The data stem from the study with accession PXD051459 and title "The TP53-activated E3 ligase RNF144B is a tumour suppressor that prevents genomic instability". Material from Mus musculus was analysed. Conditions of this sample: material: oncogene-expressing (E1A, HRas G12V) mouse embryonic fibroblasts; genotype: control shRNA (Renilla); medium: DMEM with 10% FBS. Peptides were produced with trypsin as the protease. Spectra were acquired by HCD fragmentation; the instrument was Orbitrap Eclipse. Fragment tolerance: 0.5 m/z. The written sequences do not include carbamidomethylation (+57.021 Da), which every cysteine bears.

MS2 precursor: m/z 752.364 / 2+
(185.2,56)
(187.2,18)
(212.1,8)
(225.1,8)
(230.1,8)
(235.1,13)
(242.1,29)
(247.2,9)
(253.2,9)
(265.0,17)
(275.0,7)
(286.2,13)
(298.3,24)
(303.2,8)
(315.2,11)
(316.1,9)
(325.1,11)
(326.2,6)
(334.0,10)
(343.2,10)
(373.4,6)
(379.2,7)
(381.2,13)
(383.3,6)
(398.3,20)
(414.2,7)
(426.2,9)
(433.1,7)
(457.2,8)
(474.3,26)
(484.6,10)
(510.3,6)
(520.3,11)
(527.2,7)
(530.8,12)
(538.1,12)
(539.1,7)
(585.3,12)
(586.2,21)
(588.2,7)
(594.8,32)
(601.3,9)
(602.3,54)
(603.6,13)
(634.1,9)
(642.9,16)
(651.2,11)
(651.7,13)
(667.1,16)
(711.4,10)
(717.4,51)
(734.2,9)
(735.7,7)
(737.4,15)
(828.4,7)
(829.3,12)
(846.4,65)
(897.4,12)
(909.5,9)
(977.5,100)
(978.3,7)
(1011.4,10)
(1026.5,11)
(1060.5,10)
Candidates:
  ALLQTMEDQGNQR [almost certain]
Molecular formula: C60H102N20O23S
Theoretical neutral mass: 1502.7147 Da
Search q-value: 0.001
Organism: Mus musculus
Precursor neutral mass: 1502.713 Da
Fragment assignments:
185.2	b2
298.3	b3
303.2	y2
398.3	a4
426.2	b4
457.2	y4-NH3
474.3	y4
510.3	b5-NH3
585.3	y5-NH3
594.8	y10-H2O^2+
602.3	y5
717.4	y6
828.4	y7-H2O
829.3	y7-NH3
846.4	y7
977.5	y8
978.3	y8 isotope
1060.5	y9-H2O